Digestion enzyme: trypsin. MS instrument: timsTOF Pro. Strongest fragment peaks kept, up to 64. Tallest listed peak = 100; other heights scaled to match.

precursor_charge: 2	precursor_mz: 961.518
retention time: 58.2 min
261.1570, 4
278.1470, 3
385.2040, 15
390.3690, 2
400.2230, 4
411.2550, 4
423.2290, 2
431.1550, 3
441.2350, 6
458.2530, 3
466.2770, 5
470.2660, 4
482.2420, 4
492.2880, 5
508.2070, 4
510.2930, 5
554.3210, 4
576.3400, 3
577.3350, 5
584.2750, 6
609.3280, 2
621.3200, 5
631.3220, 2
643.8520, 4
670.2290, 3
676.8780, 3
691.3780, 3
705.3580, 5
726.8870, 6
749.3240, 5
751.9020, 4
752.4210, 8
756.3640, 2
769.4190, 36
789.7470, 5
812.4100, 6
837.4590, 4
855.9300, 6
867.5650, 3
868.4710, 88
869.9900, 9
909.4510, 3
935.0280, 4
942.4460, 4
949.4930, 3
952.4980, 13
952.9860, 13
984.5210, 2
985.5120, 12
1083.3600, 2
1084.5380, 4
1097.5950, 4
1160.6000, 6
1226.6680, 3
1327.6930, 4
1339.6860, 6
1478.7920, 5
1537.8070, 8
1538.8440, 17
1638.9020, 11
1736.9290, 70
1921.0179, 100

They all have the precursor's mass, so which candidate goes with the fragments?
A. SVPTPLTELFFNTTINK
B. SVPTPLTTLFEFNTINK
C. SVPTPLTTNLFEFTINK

Best fit: A
Matched b and y ions per candidate: 11 for A, 7 for B and 7 for C.

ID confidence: very high, 99%
Fragment assignments: 261.1570 = y2; 385.2040 = b4; 441.2350 = internal PLTE; 458.2530 = y4-NH3; 510.2930 = internal PTPLT; 554.3210 = internal PLTEL; 576.3400 = y5; 577.3350 = b6-H2O; 769.4190 = y13^2; 837.4590 = y7; 868.4710 = y15^2; 952.4980 = p-H2O^2; 952.9860 = p-NH3^2; 984.5210 = y8; 1097.5950 = y9; 1327.6930 = y11; 1537.8070 = y13; 1638.9020 = y14